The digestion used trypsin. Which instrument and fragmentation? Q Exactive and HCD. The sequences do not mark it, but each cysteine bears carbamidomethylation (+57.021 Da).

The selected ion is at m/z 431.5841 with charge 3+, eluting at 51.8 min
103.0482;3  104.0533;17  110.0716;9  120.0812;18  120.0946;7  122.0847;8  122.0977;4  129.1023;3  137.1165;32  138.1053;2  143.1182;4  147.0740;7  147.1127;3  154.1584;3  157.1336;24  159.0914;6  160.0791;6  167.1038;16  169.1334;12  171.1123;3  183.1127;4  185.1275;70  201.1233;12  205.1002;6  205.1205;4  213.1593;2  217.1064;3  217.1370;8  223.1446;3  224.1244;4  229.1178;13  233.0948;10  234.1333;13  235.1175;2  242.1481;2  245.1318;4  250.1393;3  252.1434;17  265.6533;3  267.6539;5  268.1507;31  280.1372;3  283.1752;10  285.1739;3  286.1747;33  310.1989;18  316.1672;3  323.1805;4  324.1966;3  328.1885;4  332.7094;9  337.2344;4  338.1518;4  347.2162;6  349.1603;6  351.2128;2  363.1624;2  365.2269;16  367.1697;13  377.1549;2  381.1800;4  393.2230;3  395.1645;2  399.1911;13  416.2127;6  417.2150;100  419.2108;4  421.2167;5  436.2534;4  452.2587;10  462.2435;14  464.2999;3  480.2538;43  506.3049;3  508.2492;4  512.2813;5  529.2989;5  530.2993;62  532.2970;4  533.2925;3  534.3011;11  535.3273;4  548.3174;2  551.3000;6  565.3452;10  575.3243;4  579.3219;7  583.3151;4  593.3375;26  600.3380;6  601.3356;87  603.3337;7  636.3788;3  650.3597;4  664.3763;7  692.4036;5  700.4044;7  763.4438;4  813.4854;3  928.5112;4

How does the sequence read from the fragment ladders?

Neutral precursor mass: 1291.730 Da, from m/z 431.5841 at charge 3+.

With water plus a proton (19.018) as the starting point, the y ladder from the C-terminus reads:
y1 185.1275: +166.1097 = R(+10.01)
y2 286.1747: +101.0472 = T
y3 417.2150: +131.0403 = M
y4 530.2993: +113.0843 = L/I
y5 601.3356: +71.0363 = A
y6 700.4044: +99.0688 = V
y7 813.4854: +113.0810 = L/I
y8 928.5112: +115.0258 = D
Interval from the last y ion to the full peptide (MH+): 364.23 = a gap, left open

Start at 1.007 (a proton) and follow the b series from the N-terminus:
b2 229.1178: +228.1105 = a gap (could be D + L/I, or E + V, or M + P, in either order)
b3 365.2269: +136.1091 = K(+8.01)
b4 480.2538: +115.0269 = D
b5 593.3375: +113.0837 = L/I
b6 692.4036: +99.0661 = V
b7 763.4438: +71.0402 = A

These steps get as far as [gap 228.1105]K[Label:13C(6)15N(2)]DLVALMTR[Label:13C(6)15N(4)], leaving the gaps open. I and L are not distinguished.

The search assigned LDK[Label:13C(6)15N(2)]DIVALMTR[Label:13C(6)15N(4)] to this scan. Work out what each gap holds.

The gap of 228.1105 is LD, calculated 228.111.
The whole peptide comes to 1291.729 Da, against 1291.730 measured.

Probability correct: 99%
Ions assigned:
- M immonium, 104.0533
- internal VA-CO, 143.1182
- internal VA, 171.1123
- y1, 185.1275
- a2, 201.1233
- internal MT-CO, 205.1002
- internal IV, 213.1593
- internal LM-CO, 217.1370
- b2, 229.1178
- internal MT, 233.0948
- internal LM, 245.1318
- internal DK[Label:13C(6)15N(2)], 252.1434
- y4++, 265.6533
- y2, 286.1747
- internal ALM, 316.1672
- internal DIV, 328.1885
- a3, 337.2344
- b3-H2O, 347.2162
- b3, 365.2269
- internal DK[Label:13C(6)15N(2)]D, 367.1697
- y3, 417.2150
- a4, 452.2587
- b4-H2O, 462.2435
- b4, 480.2538
- y4, 530.2993
- a5, 565.3452
- b5-H2O, 575.3243
- b5, 593.3375
- y5, 601.3356
- b6, 692.4036
- y6, 700.4044
- b7, 763.4438
- y7, 813.4854
- y8, 928.5112